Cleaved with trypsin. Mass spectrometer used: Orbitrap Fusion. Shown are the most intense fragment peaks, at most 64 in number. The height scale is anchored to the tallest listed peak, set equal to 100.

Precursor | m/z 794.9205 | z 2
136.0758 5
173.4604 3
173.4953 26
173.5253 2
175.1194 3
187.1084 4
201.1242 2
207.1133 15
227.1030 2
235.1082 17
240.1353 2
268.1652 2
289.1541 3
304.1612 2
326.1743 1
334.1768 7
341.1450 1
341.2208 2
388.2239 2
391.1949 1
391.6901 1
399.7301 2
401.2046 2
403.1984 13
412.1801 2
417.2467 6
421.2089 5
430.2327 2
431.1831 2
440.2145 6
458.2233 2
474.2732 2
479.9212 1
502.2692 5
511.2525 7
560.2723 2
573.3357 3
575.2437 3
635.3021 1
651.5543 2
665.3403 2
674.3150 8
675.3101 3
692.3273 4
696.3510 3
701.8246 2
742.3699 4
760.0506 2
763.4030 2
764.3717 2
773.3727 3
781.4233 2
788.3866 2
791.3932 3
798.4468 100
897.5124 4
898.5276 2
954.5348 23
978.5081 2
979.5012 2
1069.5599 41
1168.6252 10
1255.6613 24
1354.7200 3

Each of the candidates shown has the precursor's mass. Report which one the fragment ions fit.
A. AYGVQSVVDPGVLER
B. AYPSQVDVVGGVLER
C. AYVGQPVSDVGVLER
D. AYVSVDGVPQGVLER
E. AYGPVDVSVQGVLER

D: AYVSVDGVPQGVLER. Totals of matched b and y ions: 7 for A, 6 for B, 9 for C, 18 for D and 6 for E.

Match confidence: 0.99
Fragment ions: 175.12: y1 | 304.16: y2 | 417.25: y3 | 573.34: y5 | 798.45: y7 | 399.73: y7 2+ | 897.51: y8 | 954.53: y9 | 1069.56: y10 | 1168.63: y11 | 1255.66: y12 | 1354.72: y13 | 235.11: b2 | 334.18: b3 | 421.21: b4 | 635.30: b6 | 692.33: b7 | 791.39: b8 | 781.42: y7-NH3 | 403.20: b4-H2O | 502.27: b5-H2O | 674.32: b7-H2O | 773.37: b8-H2O | 207.11: a2 | 763.40: a8 | 187.11: internal VS | 401.20: internal VSVD | 136.08: Imm-Y